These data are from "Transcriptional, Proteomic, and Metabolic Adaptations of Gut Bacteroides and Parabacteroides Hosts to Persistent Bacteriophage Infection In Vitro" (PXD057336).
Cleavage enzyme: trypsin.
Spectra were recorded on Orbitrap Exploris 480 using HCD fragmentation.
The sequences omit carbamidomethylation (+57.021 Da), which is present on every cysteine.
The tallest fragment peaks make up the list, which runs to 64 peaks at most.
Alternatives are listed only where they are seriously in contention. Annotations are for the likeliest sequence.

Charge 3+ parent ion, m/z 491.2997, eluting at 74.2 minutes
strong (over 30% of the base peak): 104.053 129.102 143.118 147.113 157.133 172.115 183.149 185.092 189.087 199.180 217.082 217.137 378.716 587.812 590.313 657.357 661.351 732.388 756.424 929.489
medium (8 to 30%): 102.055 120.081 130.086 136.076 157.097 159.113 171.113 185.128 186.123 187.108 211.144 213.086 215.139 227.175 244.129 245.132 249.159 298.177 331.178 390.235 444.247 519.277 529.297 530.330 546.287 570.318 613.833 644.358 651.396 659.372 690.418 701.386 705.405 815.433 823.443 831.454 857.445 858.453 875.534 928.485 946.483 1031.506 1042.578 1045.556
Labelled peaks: 147.113 y1; 690.418 y6; 875.534 y8; 530.330 y10++; 651.396 y12++; 171.113 b2; 129.102 y1-H2O; 130.086 y1-NH3; 143.118 a2; 102.055 immonium E; 136.076 immonium Y
Top candidate: GLEIALGKPAYVLK (probable, 90%)
Formula: C70H118N16O18; Precursor error: -2.5 ppm; Explained intensity: 19%; Bond coverage: 5 of 13; Precursor neutral mass: 1470.877 Da
Likely co-fragmented peptide: VSEMIDKLVDVAAAEKDK/4 at m/z 491.01, with 187.108 b2; 390.235 y3; 519.277 y4; 590.313 y5; 661.351 y6; 732.388 y7; 831.454 y8; 946.483 y9; 1045.556 y10